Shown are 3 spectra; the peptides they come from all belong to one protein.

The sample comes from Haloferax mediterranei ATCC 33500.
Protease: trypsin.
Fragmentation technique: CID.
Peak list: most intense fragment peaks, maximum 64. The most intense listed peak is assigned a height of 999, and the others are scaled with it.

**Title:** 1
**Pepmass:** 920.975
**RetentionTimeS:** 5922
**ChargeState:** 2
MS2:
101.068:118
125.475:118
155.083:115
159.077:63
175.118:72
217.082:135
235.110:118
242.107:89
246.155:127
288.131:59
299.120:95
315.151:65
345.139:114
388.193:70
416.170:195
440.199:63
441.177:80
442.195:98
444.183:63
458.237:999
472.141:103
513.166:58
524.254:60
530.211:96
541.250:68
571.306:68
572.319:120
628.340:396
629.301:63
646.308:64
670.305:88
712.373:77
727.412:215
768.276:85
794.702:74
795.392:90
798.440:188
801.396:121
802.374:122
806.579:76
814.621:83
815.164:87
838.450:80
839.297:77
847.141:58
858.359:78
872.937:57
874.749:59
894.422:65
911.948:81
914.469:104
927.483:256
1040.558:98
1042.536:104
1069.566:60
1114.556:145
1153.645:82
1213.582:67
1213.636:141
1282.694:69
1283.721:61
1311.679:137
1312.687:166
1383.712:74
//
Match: ATSEAVELLEAVGIPDAR
Estimated probability: 90%
Assigned peaks: [(458.237, "y4"), (628.340, "y6"), (927.483, "y9"), (727.412, "y7"), (798.440, "y8"), (1114.556, "b11"), (1213.636, "b12"), (217.082, "int. SE"), (246.155, "y2"), (801.396, "b8"), (155.083, "b2-H2O"), (914.469, "b9"), (1040.558, "y10"), (442.195, "b5-H2O"), (670.305, "b7-H2O"), (1153.645, "y11"), (1383.712, "b14"), (175.118, "y1"), (1282.694, "y12")]

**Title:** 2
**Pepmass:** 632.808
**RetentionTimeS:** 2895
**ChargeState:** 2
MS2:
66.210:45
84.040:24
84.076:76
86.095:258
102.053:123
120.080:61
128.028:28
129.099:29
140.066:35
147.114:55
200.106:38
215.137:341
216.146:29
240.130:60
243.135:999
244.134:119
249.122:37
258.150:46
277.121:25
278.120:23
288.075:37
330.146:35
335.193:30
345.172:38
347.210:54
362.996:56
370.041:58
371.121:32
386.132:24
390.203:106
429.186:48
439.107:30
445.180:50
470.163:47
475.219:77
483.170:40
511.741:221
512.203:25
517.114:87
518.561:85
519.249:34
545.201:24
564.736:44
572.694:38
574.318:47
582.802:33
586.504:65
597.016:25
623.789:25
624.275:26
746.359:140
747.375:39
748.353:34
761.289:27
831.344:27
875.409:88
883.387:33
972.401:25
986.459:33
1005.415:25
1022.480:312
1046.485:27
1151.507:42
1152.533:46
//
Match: IEFEGDDLAQK
Estimated probability: 99%
Assigned peaks: [(243.135, "b2"), (215.137, "a2"), (1022.480, "y9"), (86.095, "Imm-L/I"), (511.741, "y9^2+"), (746.359, "y7"), (102.053, "Imm-E"), (390.203, "b3"), (875.409, "y8"), (120.080, "Imm-F"), (147.114, "y1"), (574.318, "y5"), (1151.507, "y10"), (345.172, "y6^2+"), (519.249, "b4"), (623.789, "p-H2O^2+")]

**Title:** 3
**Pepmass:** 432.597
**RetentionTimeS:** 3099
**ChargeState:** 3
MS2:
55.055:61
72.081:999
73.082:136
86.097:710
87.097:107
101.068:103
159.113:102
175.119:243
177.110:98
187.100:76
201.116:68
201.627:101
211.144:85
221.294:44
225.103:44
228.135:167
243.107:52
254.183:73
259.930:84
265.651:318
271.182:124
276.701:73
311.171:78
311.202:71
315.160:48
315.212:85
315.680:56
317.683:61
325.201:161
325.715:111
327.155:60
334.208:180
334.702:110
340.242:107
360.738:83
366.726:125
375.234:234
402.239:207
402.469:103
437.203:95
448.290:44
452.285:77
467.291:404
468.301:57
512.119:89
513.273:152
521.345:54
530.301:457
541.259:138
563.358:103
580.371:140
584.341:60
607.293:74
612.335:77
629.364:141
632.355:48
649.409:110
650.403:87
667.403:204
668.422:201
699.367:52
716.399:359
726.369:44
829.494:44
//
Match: GAKPILSVQNLR
Estimated probability: 99%
Assigned peaks: [(72.081, "Imm-V"), (86.097, "Imm-L/I"), (530.301, "y4"), (467.291, "b5"), (716.399, "y6"), (265.651, "y4^2+"), (175.119, "y1"), (375.234, "b8-NH3^2+"), (402.239, "y3"), (667.403, "b7"), (334.208, "b7^2+"), (325.201, "b7-H2O^2+"), (513.273, "y4-NH3"), (629.364, "y5"), (580.371, "b6"), (649.409, "b7-H2O"), (563.358, "b6-NH3"), (101.068, "a2"), (201.627, "y3^2+"), (612.335, "y5-NH3"), (243.107, "int. QN"), (699.367, "y6-NH3"), (829.494, "y7")]

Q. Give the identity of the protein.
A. Nickel import system ATP-binding protein NikD (oppD2, I3R0P3).

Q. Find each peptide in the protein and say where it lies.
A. GAKPILSVQNLR (7-18), IEFEGDDLAQK (76-86), ATSEAVELLEAVGIPDAR (135-152).

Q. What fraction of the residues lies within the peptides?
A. The peptides include 41 of the 350 residues of the protein (12%).